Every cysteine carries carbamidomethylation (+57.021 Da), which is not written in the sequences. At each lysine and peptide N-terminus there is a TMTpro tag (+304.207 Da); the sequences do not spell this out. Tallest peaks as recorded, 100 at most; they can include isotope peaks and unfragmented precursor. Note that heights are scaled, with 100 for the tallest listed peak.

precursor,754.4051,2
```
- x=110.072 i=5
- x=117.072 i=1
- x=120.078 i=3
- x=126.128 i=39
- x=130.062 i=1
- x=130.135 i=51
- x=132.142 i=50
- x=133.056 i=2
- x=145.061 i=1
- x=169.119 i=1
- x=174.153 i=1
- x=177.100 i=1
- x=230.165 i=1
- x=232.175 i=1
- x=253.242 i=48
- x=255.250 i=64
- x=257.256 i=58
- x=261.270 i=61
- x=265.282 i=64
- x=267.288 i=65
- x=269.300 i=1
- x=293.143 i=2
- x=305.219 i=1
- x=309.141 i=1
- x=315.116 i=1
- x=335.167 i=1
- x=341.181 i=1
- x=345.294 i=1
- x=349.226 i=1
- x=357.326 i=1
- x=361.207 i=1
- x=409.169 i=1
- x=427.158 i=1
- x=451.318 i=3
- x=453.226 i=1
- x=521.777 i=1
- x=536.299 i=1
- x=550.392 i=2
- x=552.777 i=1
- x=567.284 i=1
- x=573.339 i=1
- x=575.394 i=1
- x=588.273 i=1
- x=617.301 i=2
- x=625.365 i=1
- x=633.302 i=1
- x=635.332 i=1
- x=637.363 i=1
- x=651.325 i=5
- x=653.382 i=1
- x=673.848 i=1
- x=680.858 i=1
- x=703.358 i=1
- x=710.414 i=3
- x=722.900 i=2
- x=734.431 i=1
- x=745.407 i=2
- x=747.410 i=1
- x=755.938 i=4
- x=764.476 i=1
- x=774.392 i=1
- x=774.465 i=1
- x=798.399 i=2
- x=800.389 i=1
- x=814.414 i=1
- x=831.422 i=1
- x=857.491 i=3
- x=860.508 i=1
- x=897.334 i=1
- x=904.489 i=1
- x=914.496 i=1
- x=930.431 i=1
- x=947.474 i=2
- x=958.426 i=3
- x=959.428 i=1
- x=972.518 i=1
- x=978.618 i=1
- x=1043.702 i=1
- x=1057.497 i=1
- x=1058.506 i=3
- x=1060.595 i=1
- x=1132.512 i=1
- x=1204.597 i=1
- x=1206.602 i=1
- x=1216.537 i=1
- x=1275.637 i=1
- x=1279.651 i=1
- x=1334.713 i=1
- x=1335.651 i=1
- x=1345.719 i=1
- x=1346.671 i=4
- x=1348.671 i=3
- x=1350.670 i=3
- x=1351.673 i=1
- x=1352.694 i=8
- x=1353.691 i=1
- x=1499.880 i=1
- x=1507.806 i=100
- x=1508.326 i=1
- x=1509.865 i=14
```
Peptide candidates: {"GSSDFCVK": "probable, 90%"}
Mods: only the fixed ones
Molecular formula: C53[13C]14H108N12[15N]4O20S
Monoisotopic mass: 1506.7998 Da
Precursor mass error: -2.7 ppm
Bonds covered: 5 of 7
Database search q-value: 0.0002
Order taken from the database: G1-S3
Peak annotations:
- y1, 451.32
- y2, 550.39
- y3, 710.41
- y4, 857.49
- y5, 972.52
- b3, 536.30
- b4, 651.33
- b5, 798.40
- b6, 958.43
- b7, 1057.50
- a6, 930.43
- prec-18(2+), 745.41
- prec, 1507.81
- imm. F, 120.08
- reporter ion, 126.13
- reporter ion, 130.14
- reporter ion, 132.14
- b6+i, 959.43

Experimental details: Source organism: Cricetulus griseus. Recorded for this sample: run type: fraction series; strain: CHO-K1 GS; material: cells; extract: tryptic peptides, high pH reversed-phase fraction; fraction: fraction 3. The digestion used trypsin. The mass spectrometer used for acquisition was timsTOF Pro.